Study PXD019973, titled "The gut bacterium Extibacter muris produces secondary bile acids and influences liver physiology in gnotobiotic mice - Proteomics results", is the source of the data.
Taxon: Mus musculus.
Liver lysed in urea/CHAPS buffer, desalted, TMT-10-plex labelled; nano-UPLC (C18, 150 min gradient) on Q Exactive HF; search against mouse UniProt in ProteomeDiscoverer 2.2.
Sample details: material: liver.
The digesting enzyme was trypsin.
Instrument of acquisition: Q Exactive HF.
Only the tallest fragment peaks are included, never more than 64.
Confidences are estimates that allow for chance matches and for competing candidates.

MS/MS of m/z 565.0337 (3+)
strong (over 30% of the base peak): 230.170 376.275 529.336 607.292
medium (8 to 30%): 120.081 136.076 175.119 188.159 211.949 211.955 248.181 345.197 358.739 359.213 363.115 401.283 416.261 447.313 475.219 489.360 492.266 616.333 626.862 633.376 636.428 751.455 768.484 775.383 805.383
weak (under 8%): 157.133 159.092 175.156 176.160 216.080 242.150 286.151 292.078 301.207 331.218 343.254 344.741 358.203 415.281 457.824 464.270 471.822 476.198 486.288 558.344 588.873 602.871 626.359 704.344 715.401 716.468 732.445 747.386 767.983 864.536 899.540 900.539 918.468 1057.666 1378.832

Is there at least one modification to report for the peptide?
Affirmative: a TMT 6/10/11-plex tag on the N-terminus, a TMT 6/10/11-plex tag on K2 and a TMT 6/10/11-plex tag on K8.

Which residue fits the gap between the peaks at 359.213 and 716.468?
Gap 357.255: lysine (K) with a TMT 6/10/11-plex tag, residue mass 357.258.

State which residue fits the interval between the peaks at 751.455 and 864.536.
Between the peaks lies a gap of 113.081, matching leucine or isoleucine (L/I), for which the residue mass is 113.084.

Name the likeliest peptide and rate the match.
[+229.1629]-EK[+229.1629]LLDFIK[+229.1629], 99%

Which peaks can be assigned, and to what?
120.081 is Imm-F, 230.170 is whole tag, 331.218 is a1, 358.739 is b2^2, 359.213 is b1, 376.275 is y1, 415.281 is b3^2, 471.822 is b4^2, 489.360 is y2, 529.336 is b5^2, 602.871 is b6^2, 636.428 is y3, 716.468 is b2, 751.455 is y4, 864.536 is y5, 1057.666 is b5

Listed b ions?
b1, b2, b3, b4, b5 and b6.

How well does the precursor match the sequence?
Calculated m/z 565.0338 implies an error of -0.1 ppm.

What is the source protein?
Protein disulfide-isomerase (P4hb, P09103), residues 225 to 232.